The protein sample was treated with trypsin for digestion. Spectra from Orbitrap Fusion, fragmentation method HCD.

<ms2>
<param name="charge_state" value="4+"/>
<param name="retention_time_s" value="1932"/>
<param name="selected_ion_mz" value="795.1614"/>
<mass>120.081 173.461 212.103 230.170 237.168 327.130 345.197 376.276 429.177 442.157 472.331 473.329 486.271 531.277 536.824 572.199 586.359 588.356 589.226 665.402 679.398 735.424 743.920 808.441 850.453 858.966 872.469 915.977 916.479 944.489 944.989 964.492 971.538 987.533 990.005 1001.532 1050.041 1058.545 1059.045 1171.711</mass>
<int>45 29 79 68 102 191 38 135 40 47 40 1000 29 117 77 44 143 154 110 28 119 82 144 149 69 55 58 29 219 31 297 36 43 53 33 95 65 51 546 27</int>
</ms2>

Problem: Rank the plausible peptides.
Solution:
1. (tmt)-DQLK(tmt)EVWEETDGLDPNDFDPK(tmt), 0.99

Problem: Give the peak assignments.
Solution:
* 120.08 = F immonium
* 212.10 = PN internal
* 230.17 = intact tag
* 237.17 = y2++
* 327.13 = DPN internal
* 345.20 = b1
* 376.28 = y1
* 442.16 = DPND internal
* 473.33 = y2
* 531.28 = y7++
* 536.82 = b5++
* 586.36 = b6++
* 588.36 = y3
* 589.23 = PNDFD internal
* 679.40 = b7++
* 735.42 = y4
* 743.92 = b8++
* 808.44 = b9++
* 850.45 = y5
* 858.97 = b10++
* 916.48 = b11++
* 944.99 = b12++
* 964.49 = y6
* 1001.53 = b13++
* 1050.04 = b14-H2O++
* 1059.05 = b14++
* 1171.71 = b6

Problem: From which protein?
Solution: Nucleobindin-2 (NUCB2, P80303), residues 227 to 247.

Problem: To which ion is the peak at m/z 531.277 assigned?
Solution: m/z 531.277 is identified as y7++, representing the last 7 residues (PNDFDPK), charge 2+.

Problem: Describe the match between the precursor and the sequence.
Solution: Expected m/z 795.1603; deviation +1.3 ppm.

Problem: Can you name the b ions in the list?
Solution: b1, b5, b6, b7, b8, b9, b10, b11, b12, b13 and b14.